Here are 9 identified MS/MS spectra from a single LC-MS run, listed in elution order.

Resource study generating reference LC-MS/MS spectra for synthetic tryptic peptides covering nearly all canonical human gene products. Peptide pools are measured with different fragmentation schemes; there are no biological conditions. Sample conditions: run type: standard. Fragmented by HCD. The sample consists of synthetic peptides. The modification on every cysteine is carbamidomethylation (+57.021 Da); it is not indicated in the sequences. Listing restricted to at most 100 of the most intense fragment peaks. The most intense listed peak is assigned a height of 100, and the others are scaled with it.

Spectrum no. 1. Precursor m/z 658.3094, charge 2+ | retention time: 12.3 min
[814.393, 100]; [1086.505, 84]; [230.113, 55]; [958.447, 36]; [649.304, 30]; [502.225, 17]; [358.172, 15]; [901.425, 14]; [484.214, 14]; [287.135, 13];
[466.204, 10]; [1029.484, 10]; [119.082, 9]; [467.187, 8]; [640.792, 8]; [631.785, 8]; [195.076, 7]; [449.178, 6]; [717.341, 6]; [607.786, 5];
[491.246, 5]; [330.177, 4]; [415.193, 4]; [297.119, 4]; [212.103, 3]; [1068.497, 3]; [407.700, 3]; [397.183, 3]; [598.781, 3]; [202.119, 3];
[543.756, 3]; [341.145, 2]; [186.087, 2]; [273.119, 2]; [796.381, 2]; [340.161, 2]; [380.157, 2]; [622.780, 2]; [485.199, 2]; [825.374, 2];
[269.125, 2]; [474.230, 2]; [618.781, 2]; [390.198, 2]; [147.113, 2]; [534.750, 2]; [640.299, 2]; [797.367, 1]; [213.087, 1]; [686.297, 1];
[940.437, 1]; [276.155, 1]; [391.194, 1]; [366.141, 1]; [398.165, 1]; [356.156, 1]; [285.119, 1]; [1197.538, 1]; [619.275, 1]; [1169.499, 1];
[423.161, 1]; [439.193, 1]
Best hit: TQGAGSPPETNEK (very high)
Modifications: none | Elemental formula: C53H86N16O23
Fragment assignments: y7 814.393, y11 1086.505, b2 230.113, y9 958.447, prec-H2O++ 649.304, b6 502.225, b4 358.172, y8 901.425, b6-H2O 484.214, b3 287.135, y10 1029.484, y6 717.341, y12++ 607.786, y4 491.246, a4 330.177, b5 415.193, b2-H2O 212.103, y11-H2O 1068.497, y7++ 407.700, b5-H2O 397.183, y12-H2O++ 598.781, a2 202.119, y11++ 543.756, b4-NH3 341.145, int(QG) 186.087, int(GAGS) 273.119, y7-H2O 796.381, b4-H2O 340.161, b6-NH3 485.199, b9 825.374, b3-H2O 269.125, a6 474.230, y3 390.198, y1 147.113, y11-H2O++ 534.750, y7-NH3 797.367, b2-NH3 213.087, y9-H2O 940.437, y2 276.155, b5-NH3 398.165, y12-NH3 1197.538, b12 1169.499

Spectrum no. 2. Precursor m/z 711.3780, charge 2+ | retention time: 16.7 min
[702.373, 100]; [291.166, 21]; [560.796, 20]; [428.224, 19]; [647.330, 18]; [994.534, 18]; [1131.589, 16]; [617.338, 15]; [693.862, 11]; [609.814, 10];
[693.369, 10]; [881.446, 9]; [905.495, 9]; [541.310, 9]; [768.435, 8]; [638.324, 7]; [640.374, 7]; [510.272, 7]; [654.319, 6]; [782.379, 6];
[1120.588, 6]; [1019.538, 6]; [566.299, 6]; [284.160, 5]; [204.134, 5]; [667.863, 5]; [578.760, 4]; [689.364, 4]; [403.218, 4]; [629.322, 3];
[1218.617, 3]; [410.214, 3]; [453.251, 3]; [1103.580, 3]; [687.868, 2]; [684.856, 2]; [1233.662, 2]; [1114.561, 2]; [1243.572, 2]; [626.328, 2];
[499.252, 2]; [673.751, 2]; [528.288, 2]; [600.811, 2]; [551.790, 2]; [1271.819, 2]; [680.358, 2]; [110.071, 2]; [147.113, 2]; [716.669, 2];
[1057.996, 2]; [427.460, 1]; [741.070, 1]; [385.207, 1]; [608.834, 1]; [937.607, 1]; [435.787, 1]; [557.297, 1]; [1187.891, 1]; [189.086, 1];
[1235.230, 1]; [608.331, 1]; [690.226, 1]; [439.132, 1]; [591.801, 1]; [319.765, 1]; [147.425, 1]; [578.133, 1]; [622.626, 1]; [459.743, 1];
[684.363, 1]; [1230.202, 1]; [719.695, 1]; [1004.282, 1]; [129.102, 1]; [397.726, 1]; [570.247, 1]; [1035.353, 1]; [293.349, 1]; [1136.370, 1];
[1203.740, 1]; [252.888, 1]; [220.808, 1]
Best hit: STLTNHQVIHSGK (very high)
Modifications: none | Elemental formula: C60H100N20O20
Fragment assignments: prec-H2O++ 702.373, y3 291.166, y10++ 560.796, y4 428.224, b9 994.534, b10 1131.589, y11++ 617.338, b11++ 609.814, b8 881.446, y8 905.495, y5 541.310, y7 768.435, b12++ 638.324, y6 640.374, y9++ 510.272, b6 654.319, b7 782.379, y10 1120.588, y9 1019.538, b10++ 566.299, b3-H2O 284.160, y2 204.134, y12++ 667.863, b4 403.218, b12-H2O++ 629.322, b11 1218.617, y4-H2O 410.214, y8++ 453.251, y11 1233.662, b10-NH3 1114.561, a6 626.328, b5-H2O 499.252, b11-H2O++ 600.811, y10-H2O++ 551.790, imm. H 110.071, y1 147.113, b4-H2O 385.207, y11-H2O++ iso1 608.834, b10-H2O++ 557.297, b2 189.086, y11-H2O++ 608.331, y1-H2O 129.102

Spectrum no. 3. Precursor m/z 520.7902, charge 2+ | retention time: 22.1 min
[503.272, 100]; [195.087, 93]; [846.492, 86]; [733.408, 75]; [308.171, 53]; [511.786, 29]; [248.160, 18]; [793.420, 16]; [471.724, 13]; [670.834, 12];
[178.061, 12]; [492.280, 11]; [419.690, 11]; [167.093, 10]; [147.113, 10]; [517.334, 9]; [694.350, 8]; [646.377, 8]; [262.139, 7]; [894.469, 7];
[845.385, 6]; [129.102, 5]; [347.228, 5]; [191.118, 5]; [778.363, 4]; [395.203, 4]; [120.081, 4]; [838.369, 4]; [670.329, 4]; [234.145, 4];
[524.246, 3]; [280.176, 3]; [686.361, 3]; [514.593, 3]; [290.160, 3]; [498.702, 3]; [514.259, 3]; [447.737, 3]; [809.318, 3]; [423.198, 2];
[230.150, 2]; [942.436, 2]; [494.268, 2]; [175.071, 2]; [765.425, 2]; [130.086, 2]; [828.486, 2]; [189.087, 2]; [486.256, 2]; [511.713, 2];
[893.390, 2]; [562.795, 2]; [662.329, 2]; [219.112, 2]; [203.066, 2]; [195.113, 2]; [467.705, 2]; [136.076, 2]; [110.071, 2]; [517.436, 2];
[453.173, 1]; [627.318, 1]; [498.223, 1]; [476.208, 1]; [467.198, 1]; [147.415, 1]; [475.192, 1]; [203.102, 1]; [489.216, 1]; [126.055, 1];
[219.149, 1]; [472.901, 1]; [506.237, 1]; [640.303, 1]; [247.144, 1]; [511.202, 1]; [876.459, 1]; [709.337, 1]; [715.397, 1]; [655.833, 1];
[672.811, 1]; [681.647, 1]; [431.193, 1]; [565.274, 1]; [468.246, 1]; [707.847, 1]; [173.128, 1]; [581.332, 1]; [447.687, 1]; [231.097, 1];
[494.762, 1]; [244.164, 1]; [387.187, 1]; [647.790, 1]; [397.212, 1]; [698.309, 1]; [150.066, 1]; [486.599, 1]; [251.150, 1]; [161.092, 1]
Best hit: GHLSEGLVTK (very high)
Modifications: none | Elemental formula: C45H77N13O15
Fragment assignments: b2 195.087, y8 846.492, y7 733.408, b3 308.171, prec-H2O++ 511.786, y2 248.160, b8 793.420, y9++ 492.280, a2 167.093, y1 147.113, y5 517.334, b7 694.350, y6 646.377, b9 894.469, y1-H2O 129.102, y3 347.228, b4 395.203, b5 524.246, a3 280.176, b3-H2O 290.160, b9++ 447.737, y2-H2O 230.150, a8 765.425, y1-NH3 130.086, y8-H2O 828.486, imm. H 110.071, b5-H2O 506.237, b9-H2O 876.459, y7-H2O 715.397, int(LSEG) 387.187, b8++ 397.212, int(HL) 251.150

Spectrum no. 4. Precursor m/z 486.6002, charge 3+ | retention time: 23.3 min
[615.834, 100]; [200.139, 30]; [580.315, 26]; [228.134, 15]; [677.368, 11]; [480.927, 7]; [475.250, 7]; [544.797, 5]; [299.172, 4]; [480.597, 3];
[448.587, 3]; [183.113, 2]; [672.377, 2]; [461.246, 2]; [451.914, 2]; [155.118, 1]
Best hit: NLAANRPPNTYVK (high)
Modifications: none | Elemental formula: C64H104N20O19
Fragment assignments: y11++ 615.834, a2 200.139, y10++ 580.315, b2 228.134, prec-NH3+++ 480.927, y9++ 544.797, b3 299.172, prec-H2O+++ 480.597, y12+++ 448.587, y12++ 672.377

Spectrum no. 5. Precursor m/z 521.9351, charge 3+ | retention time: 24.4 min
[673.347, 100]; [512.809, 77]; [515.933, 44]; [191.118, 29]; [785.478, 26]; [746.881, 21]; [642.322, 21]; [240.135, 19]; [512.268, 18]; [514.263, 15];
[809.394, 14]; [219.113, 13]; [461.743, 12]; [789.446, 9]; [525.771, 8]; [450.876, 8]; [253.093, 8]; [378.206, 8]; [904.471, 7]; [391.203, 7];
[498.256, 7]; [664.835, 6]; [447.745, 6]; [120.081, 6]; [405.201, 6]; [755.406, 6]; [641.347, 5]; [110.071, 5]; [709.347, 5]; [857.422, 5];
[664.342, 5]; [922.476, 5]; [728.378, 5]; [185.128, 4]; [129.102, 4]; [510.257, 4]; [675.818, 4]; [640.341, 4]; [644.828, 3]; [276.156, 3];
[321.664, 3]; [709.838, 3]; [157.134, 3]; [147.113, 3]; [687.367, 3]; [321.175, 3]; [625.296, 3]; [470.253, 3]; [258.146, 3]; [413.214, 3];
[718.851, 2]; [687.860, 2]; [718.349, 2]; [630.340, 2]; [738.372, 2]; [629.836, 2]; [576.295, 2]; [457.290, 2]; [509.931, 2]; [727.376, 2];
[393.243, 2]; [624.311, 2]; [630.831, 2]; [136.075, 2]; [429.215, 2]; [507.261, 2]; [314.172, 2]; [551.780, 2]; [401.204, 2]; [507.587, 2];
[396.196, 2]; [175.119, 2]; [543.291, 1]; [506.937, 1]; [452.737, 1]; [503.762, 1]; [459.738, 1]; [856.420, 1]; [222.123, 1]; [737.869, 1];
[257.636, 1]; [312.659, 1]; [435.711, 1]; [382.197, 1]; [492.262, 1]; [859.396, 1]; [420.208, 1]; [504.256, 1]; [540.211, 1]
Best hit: AFSRPSYLQTHEK (very high)
Modifications: none | Elemental formula: C70H106N20O21
Fragment assignments: y11++ 673.347, prec-H2O+++ 515.933, a2 191.118, y12++ 746.881, y5 642.322, y4 514.263, b7 809.394, b2 219.113, b8++ 461.743, b9++ 525.771, y6++ 378.206, b8-H2O 904.471, y12+++ 498.256, y11-NH3++ 664.835, imm. F 120.081, b7++ 405.201, y6 755.406, imm. H 110.071, b12++ 709.347, y11-H2O++ 664.342, b8 922.476, y1-H2O 129.102, b11++ 644.828, y2 276.156, y5++ 321.664, y1 147.113, y5-NH3 625.296, y2-H2O 258.146, y3 413.214, y10++ iso1 630.340, y6-NH3 738.372, y10++ 629.836, b10++ 576.295, y5-H2O 624.311, imm. Y 136.075, y9++ 551.780, b7-H2O++ 396.196, b8-H2O++ 452.737, y7++ 459.738, y12-H2O++ 737.869, y4++ 257.636, y5-H2O++ 312.659, int(RPSY) 504.256

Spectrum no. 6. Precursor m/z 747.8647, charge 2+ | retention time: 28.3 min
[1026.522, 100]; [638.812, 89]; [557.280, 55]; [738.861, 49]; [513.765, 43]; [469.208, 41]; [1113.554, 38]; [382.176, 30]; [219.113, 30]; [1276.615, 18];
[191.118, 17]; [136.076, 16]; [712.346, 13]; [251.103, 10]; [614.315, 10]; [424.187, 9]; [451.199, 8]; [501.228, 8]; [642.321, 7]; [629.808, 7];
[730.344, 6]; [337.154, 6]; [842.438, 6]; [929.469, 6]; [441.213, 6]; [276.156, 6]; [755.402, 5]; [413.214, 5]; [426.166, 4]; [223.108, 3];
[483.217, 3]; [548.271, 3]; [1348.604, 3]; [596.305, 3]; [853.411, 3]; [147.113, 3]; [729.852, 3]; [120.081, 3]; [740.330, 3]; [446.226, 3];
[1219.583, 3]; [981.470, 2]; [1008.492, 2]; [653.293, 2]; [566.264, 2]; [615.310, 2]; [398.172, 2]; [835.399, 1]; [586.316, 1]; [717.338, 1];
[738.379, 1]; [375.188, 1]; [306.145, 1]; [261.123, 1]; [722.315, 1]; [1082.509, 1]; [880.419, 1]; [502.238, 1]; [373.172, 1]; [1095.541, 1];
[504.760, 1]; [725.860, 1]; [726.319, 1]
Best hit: AFYSPSSLQTHEK (very high)
Modifications: none | Elemental formula: C67H99N17O22
Fragment assignments: y9 1026.522, y11++ 638.812, y10++ 557.280, prec-H2O++ 738.861, y9++ 513.765, b4 469.208, y10 1113.554, b3 382.176, b2 219.113, y11 1276.615, a2 191.118, imm. Y 136.076, y12++ 712.346, int(YS) 251.103, int(PSSLQT) 614.315, b4-H2O 451.199, y5 642.321, y11-H2O++ 629.808, y7 842.438, y8 929.469, a4 441.213, y2 276.156, y6 755.402, y3 413.214, int(YS-CO) 223.108, y10-H2O++ 548.271, b8 853.411, y1 147.113, imm. F 120.081, b7 740.330, b11 1219.583, b9 981.470, b6 653.293, b5 566.264, int(FYS) 398.172, b8-H2O 835.399, y6-NH3 738.379, b7-H2O 722.315, b10 1082.509, y10-H2O 1095.541, y9-H2O++ 504.760

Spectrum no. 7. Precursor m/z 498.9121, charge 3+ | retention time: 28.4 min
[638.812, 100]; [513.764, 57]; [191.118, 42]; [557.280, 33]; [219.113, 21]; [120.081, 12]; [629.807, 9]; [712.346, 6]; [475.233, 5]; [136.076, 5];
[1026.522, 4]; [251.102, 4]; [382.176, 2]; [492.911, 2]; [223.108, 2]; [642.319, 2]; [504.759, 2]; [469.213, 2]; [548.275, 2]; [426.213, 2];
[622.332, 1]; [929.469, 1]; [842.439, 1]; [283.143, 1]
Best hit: AFYSPSSLQTHEK (very high)
Modifications: none | Elemental formula: C67H99N17O22
Fragment assignments: y11++ 638.812, y9++ 513.764, a2 191.118, y10++ 557.280, b2 219.113, imm. F 120.081, y11-H2O++ 629.807, y12++ 712.346, y12+++ 475.233, imm. Y 136.076, y9 1026.522, int(YS) 251.102, b3 382.176, prec-H2O+++ 492.911, int(YS-CO) 223.108, y5 642.319, y9-H2O++ 504.759, b4 469.213, y10-H2O++ 548.275, y11+++ 426.213, y8 929.469, y7 842.439

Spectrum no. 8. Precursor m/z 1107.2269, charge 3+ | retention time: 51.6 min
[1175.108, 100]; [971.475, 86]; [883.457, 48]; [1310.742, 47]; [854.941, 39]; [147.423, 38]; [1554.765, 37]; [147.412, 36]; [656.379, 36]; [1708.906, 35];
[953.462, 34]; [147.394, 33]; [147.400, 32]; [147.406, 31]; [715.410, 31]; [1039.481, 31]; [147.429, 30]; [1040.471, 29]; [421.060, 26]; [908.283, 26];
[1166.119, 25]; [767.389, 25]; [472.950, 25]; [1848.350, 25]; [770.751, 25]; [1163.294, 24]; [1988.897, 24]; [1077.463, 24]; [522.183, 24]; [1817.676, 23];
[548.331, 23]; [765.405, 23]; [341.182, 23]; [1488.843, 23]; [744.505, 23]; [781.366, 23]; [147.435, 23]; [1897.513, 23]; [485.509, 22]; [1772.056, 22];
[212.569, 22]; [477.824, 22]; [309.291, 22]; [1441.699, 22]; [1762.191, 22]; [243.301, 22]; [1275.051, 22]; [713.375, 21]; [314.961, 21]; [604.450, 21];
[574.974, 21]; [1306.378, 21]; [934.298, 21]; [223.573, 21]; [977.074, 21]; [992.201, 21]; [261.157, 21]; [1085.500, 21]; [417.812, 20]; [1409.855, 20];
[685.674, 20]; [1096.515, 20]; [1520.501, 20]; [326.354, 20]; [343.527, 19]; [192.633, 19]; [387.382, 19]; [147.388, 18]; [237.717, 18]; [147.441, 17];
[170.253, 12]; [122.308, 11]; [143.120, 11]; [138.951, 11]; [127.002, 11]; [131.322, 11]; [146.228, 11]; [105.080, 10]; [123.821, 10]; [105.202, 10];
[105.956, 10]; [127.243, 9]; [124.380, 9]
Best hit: VLHGNYTWPPEFLGPGEDPNGTLIIQNVNK (high)
Modifications: none | Elemental formula: C152H227N39O45
Fragment assignments: y22++ 1175.108, b8 971.475, y17++ 883.457, y12 1310.742, b15++ 854.941, b13 1554.765, y16 1708.906, b8-H2O 953.462, y6 715.410, y22-H2O++ 1166.119, b7-H2O 767.389, b12 1441.699, y13++ 713.375, y2 261.157

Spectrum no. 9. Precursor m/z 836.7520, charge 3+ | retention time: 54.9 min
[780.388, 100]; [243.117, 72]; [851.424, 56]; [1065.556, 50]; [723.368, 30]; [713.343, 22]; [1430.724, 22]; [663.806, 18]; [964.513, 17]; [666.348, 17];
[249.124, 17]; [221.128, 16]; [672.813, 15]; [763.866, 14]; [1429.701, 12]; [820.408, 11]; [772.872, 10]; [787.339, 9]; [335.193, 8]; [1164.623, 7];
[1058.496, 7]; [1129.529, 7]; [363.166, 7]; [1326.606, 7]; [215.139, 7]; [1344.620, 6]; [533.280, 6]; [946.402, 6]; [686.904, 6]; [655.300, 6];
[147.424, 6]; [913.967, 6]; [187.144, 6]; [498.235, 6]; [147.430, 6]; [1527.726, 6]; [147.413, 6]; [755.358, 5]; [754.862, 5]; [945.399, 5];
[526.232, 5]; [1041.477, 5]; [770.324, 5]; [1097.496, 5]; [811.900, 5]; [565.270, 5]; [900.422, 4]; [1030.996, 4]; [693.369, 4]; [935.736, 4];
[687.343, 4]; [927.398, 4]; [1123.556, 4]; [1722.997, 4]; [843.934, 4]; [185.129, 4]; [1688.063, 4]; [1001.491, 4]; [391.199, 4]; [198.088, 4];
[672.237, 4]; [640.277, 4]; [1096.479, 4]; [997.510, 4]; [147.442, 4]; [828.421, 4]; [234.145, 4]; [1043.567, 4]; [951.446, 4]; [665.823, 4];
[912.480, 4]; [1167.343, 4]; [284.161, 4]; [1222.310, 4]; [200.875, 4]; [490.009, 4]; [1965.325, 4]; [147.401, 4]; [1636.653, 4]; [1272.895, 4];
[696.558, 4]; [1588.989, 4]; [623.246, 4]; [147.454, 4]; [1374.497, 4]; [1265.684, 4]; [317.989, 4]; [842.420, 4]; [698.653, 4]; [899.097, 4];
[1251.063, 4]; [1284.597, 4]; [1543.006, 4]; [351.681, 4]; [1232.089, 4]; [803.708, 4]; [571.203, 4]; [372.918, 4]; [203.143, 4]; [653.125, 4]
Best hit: TFNYNFSALANTVTLAGGPSFTSK (very high)
Modifications: none | Elemental formula: C114H170N28O36
Fragment assignments: y8 780.388, y9 851.424, y11 1065.556, y7 723.368, y10 964.513, y6 666.348, b2 249.124, a2 221.128, b6 787.339, y3 335.193, y12 1164.623, b9 1058.496, b10 1129.529, b3 363.166, b12-H2O 1326.606, int(TL) 215.139, b12 1344.620, y11++ 533.280, b8 iso1 946.402, int(TL-CO) 187.144, a4 498.235, b14-NH3 1527.726, b8 945.399, b4 526.232, b9-NH3 1041.477, b6-NH3 770.324, b8-H2O 927.398, int(AL) 185.129, b5 640.277, y2 234.145, b5-NH3 623.246, y13 1265.684